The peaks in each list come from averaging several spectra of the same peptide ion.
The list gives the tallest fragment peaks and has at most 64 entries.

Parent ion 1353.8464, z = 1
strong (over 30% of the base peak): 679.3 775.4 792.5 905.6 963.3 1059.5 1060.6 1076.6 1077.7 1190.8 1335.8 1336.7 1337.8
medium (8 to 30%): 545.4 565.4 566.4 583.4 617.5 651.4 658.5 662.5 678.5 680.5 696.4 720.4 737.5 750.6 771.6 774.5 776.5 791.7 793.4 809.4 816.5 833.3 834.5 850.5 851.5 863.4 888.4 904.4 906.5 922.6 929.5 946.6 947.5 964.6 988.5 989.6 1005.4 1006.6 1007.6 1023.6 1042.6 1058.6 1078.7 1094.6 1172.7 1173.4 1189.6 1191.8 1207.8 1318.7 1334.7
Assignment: NLQNLLILTAIK
ID confidence: 99%
Mods: none | Chemical formula: C62H112N16O17 | Share of listed intensity explained: 31% | From protein: Clathrin heavy chain 1 (Cltc, P11442) | Location: 1023-1034 | Residues whose order the peaks leave open: N1-L5
Marked peaks:
1076.6  b10-H2O
1335.8  p-H2O
792.5  b7-NH3
1077.7  b10-H2O isotope
1094.6  b10
1207.8  b11
1189.6  b11-H2O
809.4  b7
545.4  y5
658.5  y6
922.6  b8
793.4  b7-NH3 isotope
1023.6  b9
696.4  b6
678.5  b6-H2O
583.4  b5
771.6  y7

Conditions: The sample was prepared from Rattus norvegicus. Fragmentation method: CID. Low-resolution MS/MS; allow 0.5 m/z on fragment masses.